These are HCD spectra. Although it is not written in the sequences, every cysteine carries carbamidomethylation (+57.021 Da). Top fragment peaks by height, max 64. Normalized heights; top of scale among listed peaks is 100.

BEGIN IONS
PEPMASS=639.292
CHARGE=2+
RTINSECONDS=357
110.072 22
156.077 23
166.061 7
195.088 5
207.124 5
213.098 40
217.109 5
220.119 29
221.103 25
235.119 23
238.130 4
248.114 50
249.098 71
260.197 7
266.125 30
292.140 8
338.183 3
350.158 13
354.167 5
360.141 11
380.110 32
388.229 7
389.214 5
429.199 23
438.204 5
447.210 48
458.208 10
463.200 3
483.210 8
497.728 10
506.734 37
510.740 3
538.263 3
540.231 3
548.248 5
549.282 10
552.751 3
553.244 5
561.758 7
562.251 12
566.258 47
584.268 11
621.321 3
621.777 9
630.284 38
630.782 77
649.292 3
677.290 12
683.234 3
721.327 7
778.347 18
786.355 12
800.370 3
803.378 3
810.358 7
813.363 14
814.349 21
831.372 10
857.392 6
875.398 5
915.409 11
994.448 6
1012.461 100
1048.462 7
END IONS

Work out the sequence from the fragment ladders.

At charge 2+, a precursor m/z of 639.292 gives a neutral mass of 1276.569 Da.

y series read C-terminus first; origin at water plus a proton (19.018):
y1 156.077: +137.059 = H
y2 213.098: +57.021 = G
y3 350.158: +137.060 = H
y4 447.210: +97.052 = P
y5 584.268: +137.058 = H
y6 721.327: +137.059 = H
y7 778.347: +57.020 = G
y8 915.409: +137.062 = H
y9 1012.461: +97.052 = P
MH+ exceeds the last y ion by 265.12, corresponding to possibly H + Q

Beginning at a proton (1.007), read the b ions from the N-terminus:
b2 266.125: +265.118 = possibly H + Q
b? 831.372: +565.247 = unidentified residues

Reading, N- to C-terminus: (265.118 Da)PHGHHPHGH (unresolved stretches are given as masses).

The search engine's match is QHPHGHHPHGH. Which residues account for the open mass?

QH accounts for the 265.118 gap (calc. 265.117).
Whole peptide: calculated 1276.571 Da, measured 1276.569.

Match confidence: 99%
Matched peaks: imm H at 110.072, y1 at 156.077, y2-H2O at 195.088, internal HP-CO at 207.124, y2 at 213.098, internal HP at 235.119, a2 at 238.130, b2-H2O at 248.114, b2-NH3 at 249.098, b2 at 266.125, internal PHG at 292.140, y3 at 350.158, y4-H2O at 429.199, y4 at 447.210, y8 2+ at 458.208, b4-NH3 at 483.210, y9 2+ at 506.734, b5-NH3 at 540.231, b10-H2O 2+ at 552.751, b10-NH3 2+ at 553.244, b10 2+ at 561.758, internal PHGHH at 566.258, y5 at 584.268, precursor-H2O 2+ at 630.284, precursor-NH3 2+ at 630.782, b6-NH3 at 677.290, y6 at 721.327, y7 at 778.347, a7 at 803.378, b7-H2O at 813.363, b7-NH3 at 814.349, b7 at 831.372, y8 at 915.409, y9 at 1012.461, b9-NH3 at 1048.462